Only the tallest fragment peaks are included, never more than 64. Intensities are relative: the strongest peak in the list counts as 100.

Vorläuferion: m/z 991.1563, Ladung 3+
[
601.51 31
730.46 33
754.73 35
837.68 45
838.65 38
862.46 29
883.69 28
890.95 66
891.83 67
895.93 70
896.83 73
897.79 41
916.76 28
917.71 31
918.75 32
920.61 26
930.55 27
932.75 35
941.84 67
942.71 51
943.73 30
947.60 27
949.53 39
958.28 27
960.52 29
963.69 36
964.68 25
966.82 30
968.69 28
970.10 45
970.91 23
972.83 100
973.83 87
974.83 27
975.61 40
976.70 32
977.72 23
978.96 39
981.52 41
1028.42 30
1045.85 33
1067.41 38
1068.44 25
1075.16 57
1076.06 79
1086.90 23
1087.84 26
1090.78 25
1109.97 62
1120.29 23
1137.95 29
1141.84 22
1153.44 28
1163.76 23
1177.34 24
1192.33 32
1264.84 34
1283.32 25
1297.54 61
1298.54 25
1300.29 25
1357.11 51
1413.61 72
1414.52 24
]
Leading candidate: AGFYDIGIGAGLESMTANLVAW[Trp->Kynurenin]EGSVNPK
Assignment confidence: doubtful
Could also be: -
Measured neutral mass: 2970.447 Da
Peak labels:
601.51	y6
730.46	y7
918.75	y17 2+
920.61	y8
941.84	b19 2+
947.60	b10-H2O
975.61	y18 2+
1090.78	y10
1153.44	y23 2+
1177.34	b23-H2O 2+

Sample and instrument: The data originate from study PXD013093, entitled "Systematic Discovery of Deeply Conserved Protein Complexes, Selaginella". Organism of origin: Selaginella moellendorffii. Sample conditions: run type: fraction series; material: green tissue; extract: native protein extract, size exclusion chromatography; fraction: SEC fraction 20. Cleaved with trypsin. Acquisition was done on Orbitrap Fusion Lumos. Fragments were measured at unit resolution, so match them within 0.5 m/z.